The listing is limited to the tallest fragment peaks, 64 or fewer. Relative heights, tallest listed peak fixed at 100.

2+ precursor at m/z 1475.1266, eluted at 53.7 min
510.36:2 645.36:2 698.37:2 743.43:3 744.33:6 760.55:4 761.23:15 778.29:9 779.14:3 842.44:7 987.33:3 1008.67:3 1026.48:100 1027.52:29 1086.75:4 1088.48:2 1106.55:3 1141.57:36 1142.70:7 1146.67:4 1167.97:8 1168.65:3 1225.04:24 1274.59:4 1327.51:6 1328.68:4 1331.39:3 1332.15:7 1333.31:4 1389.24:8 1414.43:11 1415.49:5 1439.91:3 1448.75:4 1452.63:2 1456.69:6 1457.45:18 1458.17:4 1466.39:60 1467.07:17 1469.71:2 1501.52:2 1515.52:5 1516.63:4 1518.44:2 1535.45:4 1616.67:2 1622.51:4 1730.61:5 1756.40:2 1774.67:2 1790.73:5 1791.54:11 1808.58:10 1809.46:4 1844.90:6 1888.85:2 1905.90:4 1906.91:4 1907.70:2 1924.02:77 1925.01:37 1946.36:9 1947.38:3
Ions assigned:
510.36 → y4
698.37 → y6 +ST
842.44 → y8 +GS
1026.48 → y10 +PS
1141.57 → y11 +D
1327.51 → y12 +W
1414.43 → y13 +S
1515.52 → y14 +T
1616.67 → y15 +T
1730.61 → y16 +N
1844.90 → y17 +N
1086.75 → y20^2 +PET
1167.97 → y21^2 +Y
1225.04 → y22^2 +N
1274.59 → y23^2 +V
1389.24 → y25^2 +DN
778.29 → b7
1535.45 → b14
1622.51 → b15 +S
1808.58 → b16 +W
1924.02 → b17 +D
761.23 → b7-NH3
987.33 → b9-NH3
1088.48 → b10-NH3
1518.44 → b14-NH3
1790.73 → b16-H2O
1791.54 → b16-NH3
1905.90 → b17-H2O
1466.39 → precursor-H2O^2
1467.07 → precursor-NH3^2
779.14 → b7 isotope
1027.52 → y10 isotope
1142.70 → y11 isotope
1328.68 → y12 isotope
1415.49 → y13 isotope
1516.63 → y14 isotope
1809.46 → b16 isotope
1906.91 → b17-H2O isotope
1925.01 → b17 isotope
Peptide call: GDDNVNYPETNNTTSWDPSGSSTYTAR
P(correct): 99%
Could also be: none in contention
Modified residues: none; Calculated mass: 2948.2333 Da; Mass error: +1.8 ppm; Bonds covered: 16 of 26; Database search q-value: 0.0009; Protein match: Listeria/Bacterioides repeat-containing protein (SAMN02745229_03511, A0A1M6DFM6); Location: 946-972; Organism: Butyrivibrio fibrisolvens; Residues the ladder does not order: G1-D2, D3-N4, P8-T10, P18-S19, G20-S21, S22-T23, Y24-R27

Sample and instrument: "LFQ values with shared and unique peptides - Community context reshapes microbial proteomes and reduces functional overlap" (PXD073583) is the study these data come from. Cell pellets sonicated, proteins separated by SDS-PAGE with in-gel digestion, or S-Trap plus basic pH reversed-phase fractionation for pairwise pellets; supernatants enriched with StrataClean beads then gel. C18 nanoLC, CID data-dependent MS/MS on LTQ Orbitrap, Velos Pro or Elite. Proteolytic enzyme: trypsin. Fragmentation by CID. Fragment masses are of low resolution, good to about 0.5 m/z.